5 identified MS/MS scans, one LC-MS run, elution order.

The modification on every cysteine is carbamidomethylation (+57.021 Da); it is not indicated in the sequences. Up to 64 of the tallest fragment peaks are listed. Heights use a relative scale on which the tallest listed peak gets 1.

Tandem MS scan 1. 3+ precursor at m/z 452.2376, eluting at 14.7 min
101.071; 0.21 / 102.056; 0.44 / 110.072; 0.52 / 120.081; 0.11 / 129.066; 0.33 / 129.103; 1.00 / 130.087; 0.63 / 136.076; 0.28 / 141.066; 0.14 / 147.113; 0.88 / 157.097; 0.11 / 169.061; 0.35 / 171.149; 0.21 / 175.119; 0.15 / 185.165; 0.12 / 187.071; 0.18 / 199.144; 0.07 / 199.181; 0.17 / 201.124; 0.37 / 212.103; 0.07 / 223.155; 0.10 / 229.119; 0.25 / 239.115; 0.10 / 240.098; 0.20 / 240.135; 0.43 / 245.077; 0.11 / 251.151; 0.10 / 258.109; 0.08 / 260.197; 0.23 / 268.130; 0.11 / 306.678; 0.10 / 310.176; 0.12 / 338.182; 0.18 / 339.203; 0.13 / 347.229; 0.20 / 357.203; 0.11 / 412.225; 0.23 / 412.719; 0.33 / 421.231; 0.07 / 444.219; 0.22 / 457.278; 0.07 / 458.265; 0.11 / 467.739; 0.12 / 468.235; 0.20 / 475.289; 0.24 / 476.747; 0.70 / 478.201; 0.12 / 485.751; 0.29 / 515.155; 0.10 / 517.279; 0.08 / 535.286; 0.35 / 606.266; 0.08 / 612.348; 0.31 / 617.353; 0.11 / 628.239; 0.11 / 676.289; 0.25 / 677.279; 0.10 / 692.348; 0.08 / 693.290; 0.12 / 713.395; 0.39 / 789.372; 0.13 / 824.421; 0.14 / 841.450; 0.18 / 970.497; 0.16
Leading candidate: EGVVEQTHQSLK, 99%
Precursor mass error: +1.6 ppm | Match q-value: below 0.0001
Peak annotations:
101.071; 0.21 <Imm-Q> / 102.056; 0.44 <a1> / 110.072; 0.52 <Imm-H> / 120.081; 0.11 <n/a> / 129.066; 0.33 <n/a> / 129.103; 1.00 <y1-H2O> / 130.087; 0.63 <y1-NH3> / 136.076; 0.28 <n/a> / 141.066; 0.14 <n/a> / 147.113; 0.88 <y1> / 157.097; 0.11 <GV internal> / 169.061; 0.35 <b2-H2O> / 171.149; 0.21 <VV-CO internal> / 175.119; 0.15 <n/a> / 185.165; 0.12 <n/a> / 187.071; 0.18 <b2> / 199.144; 0.07 <VV internal> / 199.181; 0.17 <n/a> / 201.124; 0.37 <SL internal> / 212.103; 0.07 <n/a> / 223.155; 0.10 <n/a> / 229.119; 0.25 <VE internal> / 239.115; 0.10 <TH internal> / 240.098; 0.20 <EQ-H2O internal> / 240.135; 0.43 <n/a> / 245.077; 0.11 <n/a> / 251.151; 0.10 <n/a> / 258.109; 0.08 <EQ internal> / 260.197; 0.23 <y2> / 268.130; 0.11 <b3-H2O> / 306.678; 0.10 <y5++> / 310.176; 0.12 <n/a> / 338.182; 0.18 <n/a> / 339.203; 0.13 <n/a> / 347.229; 0.20 <y3> / 357.203; 0.11 <y6++> / 412.225; 0.23 <y7-H2O++> / 412.719; 0.33 <y7-NH3++> / 421.231; 0.07 <y7++> / 444.219; 0.22 <n/a> / 457.278; 0.07 <y4-H2O> / 458.265; 0.11 <y4-NH3> / 467.739; 0.12 <n/a> / 468.235; 0.20 <n/a> / 475.289; 0.24 <y4> / 476.747; 0.70 <y8-H2O++> / 478.201; 0.12 <n/a> / 485.751; 0.29 <y8++> / 515.155; 0.10 <n/a> / 517.279; 0.08 <n/a> / 535.286; 0.35 <y9++> / 606.266; 0.08 <n/a> / 612.348; 0.31 <y5> / 617.353; 0.11 <n/a> / 628.239; 0.11 <n/a> / 676.289; 0.25 <n/a> / 677.279; 0.10 <n/a> / 692.348; 0.08 <n/a> / 693.290; 0.12 <n/a> / 713.395; 0.39 <y6> / 789.372; 0.13 <n/a> / 824.421; 0.14 <y7-NH3> / 841.450; 0.18 <y7> / 970.497; 0.16 <y8>

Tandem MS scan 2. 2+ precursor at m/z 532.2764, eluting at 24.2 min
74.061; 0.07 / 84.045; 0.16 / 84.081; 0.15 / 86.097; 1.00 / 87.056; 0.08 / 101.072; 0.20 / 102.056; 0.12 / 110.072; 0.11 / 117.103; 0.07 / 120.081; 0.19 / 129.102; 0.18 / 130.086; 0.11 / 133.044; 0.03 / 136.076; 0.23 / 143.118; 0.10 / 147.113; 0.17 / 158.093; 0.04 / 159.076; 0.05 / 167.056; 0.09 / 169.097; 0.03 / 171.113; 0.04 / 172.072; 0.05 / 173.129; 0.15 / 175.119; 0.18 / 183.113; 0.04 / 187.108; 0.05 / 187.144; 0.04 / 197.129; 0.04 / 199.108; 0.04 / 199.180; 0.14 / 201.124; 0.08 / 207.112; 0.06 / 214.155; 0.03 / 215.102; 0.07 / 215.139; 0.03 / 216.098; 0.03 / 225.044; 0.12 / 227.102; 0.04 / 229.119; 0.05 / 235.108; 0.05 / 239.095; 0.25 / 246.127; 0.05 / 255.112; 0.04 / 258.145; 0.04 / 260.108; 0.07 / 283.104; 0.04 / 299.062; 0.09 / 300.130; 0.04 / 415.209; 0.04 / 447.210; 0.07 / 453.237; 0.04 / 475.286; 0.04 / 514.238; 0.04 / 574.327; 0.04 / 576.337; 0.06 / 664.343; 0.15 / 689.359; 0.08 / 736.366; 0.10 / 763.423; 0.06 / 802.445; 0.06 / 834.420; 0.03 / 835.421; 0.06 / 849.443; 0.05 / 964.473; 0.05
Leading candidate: VDICTSQIK, 99%
Precursor mass error: +0.3 ppm | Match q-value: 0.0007
Peak annotations:
74.061; 0.07 <Imm-T> / 84.045; 0.16 <Imm-Q-NH3> / 84.081; 0.15 <Imm-K-NH3> / 86.097; 1.00 <Imm-L/I> / 87.056; 0.08 <n/a> / 101.072; 0.20 <Imm-Q> / 102.056; 0.12 <n/a> / 110.072; 0.11 <n/a> / 117.103; 0.07 <n/a> / 120.081; 0.19 <n/a> / 129.102; 0.18 <y1-H2O> / 130.086; 0.11 <y1-NH3> / 133.044; 0.03 <Imm-C(cam)> / 136.076; 0.23 <n/a> / 143.118; 0.10 <n/a> / 147.113; 0.17 <y1> / 158.093; 0.04 <n/a> / 159.076; 0.05 <n/a> / 167.056; 0.09 <n/a> / 169.097; 0.03 <n/a> / 171.113; 0.04 <n/a> / 172.072; 0.05 <n/a> / 173.129; 0.15 <n/a> / 175.119; 0.18 <n/a> / 183.113; 0.04 <n/a> / 187.108; 0.05 <a2> / 187.144; 0.04 <n/a> / 197.129; 0.04 <n/a> / 199.108; 0.04 <n/a> / 199.180; 0.14 <n/a> / 201.124; 0.08 <n/a> / 207.112; 0.06 <n/a> / 214.155; 0.03 <n/a> / 215.102; 0.07 <b2> / 215.139; 0.03 <n/a> / 216.098; 0.03 <n/a> / 225.044; 0.12 <n/a> / 227.102; 0.04 <n/a> / 229.119; 0.05 <n/a> / 235.108; 0.05 <n/a> / 239.095; 0.25 <n/a> / 246.127; 0.05 <n/a> / 255.112; 0.04 <n/a> / 258.145; 0.04 <n/a> / 260.108; 0.07 <n/a> / 283.104; 0.04 <n/a> / 299.062; 0.09 <n/a> / 300.130; 0.04 <n/a> / 415.209; 0.04 <n/a> / 447.210; 0.07 <n/a> / 453.237; 0.04 <n/a> / 475.286; 0.04 <y4> / 514.238; 0.04 <n/a> / 574.327; 0.04 <n/a> / 576.337; 0.06 <y5> / 664.343; 0.15 <n/a> / 689.359; 0.08 <n/a> / 736.366; 0.10 <y6> / 763.423; 0.06 <n/a> / 802.445; 0.06 <n/a> / 834.420; 0.03 <n/a> / 835.421; 0.06 <n/a> / 849.443; 0.05 <y7> / 964.473; 0.05 <y8>

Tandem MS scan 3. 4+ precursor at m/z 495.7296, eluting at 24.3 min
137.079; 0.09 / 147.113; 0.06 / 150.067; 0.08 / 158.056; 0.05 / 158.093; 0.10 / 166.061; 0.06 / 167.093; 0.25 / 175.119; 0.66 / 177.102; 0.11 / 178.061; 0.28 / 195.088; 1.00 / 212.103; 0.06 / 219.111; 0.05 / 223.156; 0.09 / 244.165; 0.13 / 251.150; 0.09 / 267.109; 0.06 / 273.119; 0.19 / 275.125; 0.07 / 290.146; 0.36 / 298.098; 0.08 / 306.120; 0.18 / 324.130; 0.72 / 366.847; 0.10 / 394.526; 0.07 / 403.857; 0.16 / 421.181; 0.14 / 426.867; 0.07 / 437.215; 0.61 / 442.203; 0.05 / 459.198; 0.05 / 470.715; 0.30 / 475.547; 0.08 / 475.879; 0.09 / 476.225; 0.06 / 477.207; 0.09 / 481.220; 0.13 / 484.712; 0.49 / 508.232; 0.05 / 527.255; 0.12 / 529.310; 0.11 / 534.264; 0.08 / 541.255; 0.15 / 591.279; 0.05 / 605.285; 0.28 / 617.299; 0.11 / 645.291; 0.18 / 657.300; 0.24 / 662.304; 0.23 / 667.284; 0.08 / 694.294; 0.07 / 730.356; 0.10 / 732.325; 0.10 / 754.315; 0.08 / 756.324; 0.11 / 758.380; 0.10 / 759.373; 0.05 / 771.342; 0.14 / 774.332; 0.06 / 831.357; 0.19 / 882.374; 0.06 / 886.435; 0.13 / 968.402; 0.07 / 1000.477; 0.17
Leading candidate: GHEPLCHHIQNYGFDR, 99%
Precursor mass error: +1.8 ppm | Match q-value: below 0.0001
Peak annotations:
137.079; 0.09 <n/a> / 147.113; 0.06 <n/a> / 150.067; 0.08 <n/a> / 158.056; 0.05 <n/a> / 158.093; 0.10 <y1-NH3> / 166.061; 0.06 <n/a> / 167.093; 0.25 <a2> / 175.119; 0.66 <y1> / 177.102; 0.11 <n/a> / 178.061; 0.28 <n/a> / 195.088; 1.00 <b2> / 212.103; 0.06 <n/a> / 219.111; 0.05 <y3++> / 223.156; 0.09 <HI-CO internal> / 244.165; 0.13 <n/a> / 251.150; 0.09 <HI internal> / 267.109; 0.06 <HE internal> / 273.119; 0.19 <y2-NH3> / 275.125; 0.07 <HH internal> / 290.146; 0.36 <y2> / 298.098; 0.08 <CH internal> / 306.120; 0.18 <b3-H2O> / 324.130; 0.72 <b3> / 366.847; 0.10 <n/a> / 394.526; 0.07 <n/a> / 403.857; 0.16 <b10+++> / 421.181; 0.14 <b4> / 426.867; 0.07 <n/a> / 437.215; 0.61 <y3> / 442.203; 0.05 <n/a> / 459.198; 0.05 <n/a> / 470.715; 0.30 <n/a> / 475.547; 0.08 <n/a> / 475.879; 0.09 <n/a> / 476.225; 0.06 <y4-H2O> / 477.207; 0.09 <y4-NH3> / 481.220; 0.13 <n/a> / 484.712; 0.49 <b8++> / 508.232; 0.05 <PLCH internal> / 527.255; 0.12 <n/a> / 529.310; 0.11 <n/a> / 534.264; 0.08 <b5> / 541.255; 0.15 <b9++> / 591.279; 0.05 <n/a> / 605.285; 0.28 <b10++> / 617.299; 0.11 <n/a> / 645.291; 0.18 <PLCHH internal> / 657.300; 0.24 <y5> / 662.304; 0.23 <b11++> / 667.284; 0.08 <n/a> / 694.294; 0.07 <b6> / 730.356; 0.10 <n/a> / 732.325; 0.10 <n/a> / 754.315; 0.08 <y6-NH3> / 756.324; 0.11 <n/a> / 758.380; 0.10 <PLCHHI internal> / 759.373; 0.05 <n/a> / 771.342; 0.14 <y6> / 774.332; 0.06 <n/a> / 831.357; 0.19 <b7> / 882.374; 0.06 <y7-NH3> / 886.435; 0.13 <n/a> / 968.402; 0.07 <n/a> / 1000.477; 0.17 <n/a>

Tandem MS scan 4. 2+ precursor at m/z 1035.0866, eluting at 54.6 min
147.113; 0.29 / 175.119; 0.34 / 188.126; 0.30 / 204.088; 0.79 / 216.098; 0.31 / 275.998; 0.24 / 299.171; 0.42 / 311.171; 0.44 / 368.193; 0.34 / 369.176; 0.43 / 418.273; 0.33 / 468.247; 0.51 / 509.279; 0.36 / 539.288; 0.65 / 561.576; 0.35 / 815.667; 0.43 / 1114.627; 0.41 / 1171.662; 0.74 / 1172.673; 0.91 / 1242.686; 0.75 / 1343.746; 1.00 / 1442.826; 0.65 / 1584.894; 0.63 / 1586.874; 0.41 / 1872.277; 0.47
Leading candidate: QSIGVAAVTAGPGLTNTITAVK, 90%
Precursor mass error: +2.8 ppm | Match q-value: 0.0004
Peak annotations:
147.113; 0.29 <y1> / 175.119; 0.34 <n/a> / 188.126; 0.30 <n/a> / 204.088; 0.79 <n/a> / 216.098; 0.31 <b2> / 275.998; 0.24 <n/a> / 299.171; 0.42 <GVAA internal> / 311.171; 0.44 <b3-H2O> / 368.193; 0.34 <b4-H2O> / 369.176; 0.43 <b4-NH3> / 418.273; 0.33 <y4> / 468.247; 0.51 <b5-NH3> / 509.279; 0.36 <n/a> / 539.288; 0.65 <b6-NH3> / 561.576; 0.35 <n/a> / 815.667; 0.43 <n/a> / 1114.627; 0.41 <y11> / 1171.662; 0.74 <y12> / 1172.673; 0.91 <y12 isotope> / 1242.686; 0.75 <y13> / 1343.746; 1.00 <y14> / 1442.826; 0.65 <y15> / 1584.894; 0.63 <y17> / 1586.874; 0.41 <n/a> / 1872.277; 0.47 <n/a>

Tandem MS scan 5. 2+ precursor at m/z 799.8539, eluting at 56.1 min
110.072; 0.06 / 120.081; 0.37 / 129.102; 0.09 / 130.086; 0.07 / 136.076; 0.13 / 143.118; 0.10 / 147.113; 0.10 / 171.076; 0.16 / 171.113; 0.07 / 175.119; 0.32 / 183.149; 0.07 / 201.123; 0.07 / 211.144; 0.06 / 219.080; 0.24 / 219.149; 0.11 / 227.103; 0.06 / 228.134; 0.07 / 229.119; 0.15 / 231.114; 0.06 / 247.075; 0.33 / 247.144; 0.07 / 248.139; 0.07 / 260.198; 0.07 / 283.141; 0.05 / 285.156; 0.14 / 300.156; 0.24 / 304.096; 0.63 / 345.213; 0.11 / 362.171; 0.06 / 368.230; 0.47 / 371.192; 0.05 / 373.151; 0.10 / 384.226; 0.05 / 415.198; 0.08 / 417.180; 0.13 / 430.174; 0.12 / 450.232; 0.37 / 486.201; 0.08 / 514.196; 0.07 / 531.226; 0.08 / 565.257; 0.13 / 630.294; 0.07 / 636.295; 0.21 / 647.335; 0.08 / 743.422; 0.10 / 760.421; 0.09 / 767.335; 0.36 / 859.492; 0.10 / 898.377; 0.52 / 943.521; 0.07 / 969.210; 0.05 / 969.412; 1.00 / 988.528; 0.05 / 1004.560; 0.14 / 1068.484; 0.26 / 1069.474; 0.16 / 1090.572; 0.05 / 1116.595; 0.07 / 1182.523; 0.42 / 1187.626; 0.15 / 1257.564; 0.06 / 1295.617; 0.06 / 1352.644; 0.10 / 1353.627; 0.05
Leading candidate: DMGLNVAMMADSTSR, 99%
Precursor mass error: +2.1 ppm | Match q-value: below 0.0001
Peak annotations:
110.072; 0.06 <n/a> / 120.081; 0.37 <n/a> / 129.102; 0.09 <n/a> / 130.086; 0.07 <n/a> / 136.076; 0.13 <n/a> / 143.118; 0.10 <GL-CO internal> / 147.113; 0.10 <n/a> / 171.076; 0.16 <n/a> / 171.113; 0.07 <GL internal> / 175.119; 0.32 <y1> / 183.149; 0.07 <n/a> / 201.123; 0.07 <n/a> / 211.144; 0.06 <n/a> / 219.080; 0.24 <a2> / 219.149; 0.11 <n/a> / 227.103; 0.06 <n/a> / 228.134; 0.07 <LN internal> / 229.119; 0.15 <n/a> / 231.114; 0.06 <n/a> / 247.075; 0.33 <b2> / 247.144; 0.07 <n/a> / 248.139; 0.07 <n/a> / 260.198; 0.07 <n/a> / 283.141; 0.05 <n/a> / 285.156; 0.14 <GLN internal> / 300.156; 0.24 <n/a> / 304.096; 0.63 <b3> / 345.213; 0.11 <n/a> / 362.171; 0.06 <n/a> / 368.230; 0.47 <n/a> / 371.192; 0.05 <n/a> / 373.151; 0.10 <n/a> / 384.226; 0.05 <GLNV internal> / 415.198; 0.08 <n/a> / 417.180; 0.13 <b4> / 430.174; 0.12 <n/a> / 450.232; 0.37 <y4> / 486.201; 0.08 <n/a> / 514.196; 0.07 <b5-NH3> / 531.226; 0.08 <b5> / 565.257; 0.13 <y5> / 630.294; 0.07 <b6> / 636.295; 0.21 <y6> / 647.335; 0.08 <n/a> / 743.422; 0.10 <n/a> / 760.421; 0.09 <n/a> / 767.335; 0.36 <y7> / 859.492; 0.10 <n/a> / 898.377; 0.52 <y8> / 943.521; 0.07 <n/a> / 969.210; 0.05 <n/a> / 969.412; 1.00 <y9> / 988.528; 0.05 <n/a> / 1004.560; 0.14 <n/a> / 1068.484; 0.26 <y10> / 1069.474; 0.16 <n/a> / 1090.572; 0.05 <n/a> / 1116.595; 0.07 <n/a> / 1182.523; 0.42 <y11> / 1187.626; 0.15 <n/a> / 1257.564; 0.06 <n/a> / 1295.617; 0.06 <y12> / 1352.644; 0.10 <y13> / 1353.627; 0.05 <n/a>
Likely co-fragmented peptide: IDALAQEVLTGDNLK (2+, m/z 800.43): y1 147.11, b2 229.12, y2 260.20, b3 300.16, y6 647.34, y7 760.42, y8 859.49, y9 988.53, y10 1116.60, y11 1187.63

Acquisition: The peptides come from proteins digested with trypsin. Fragmentation: HCD.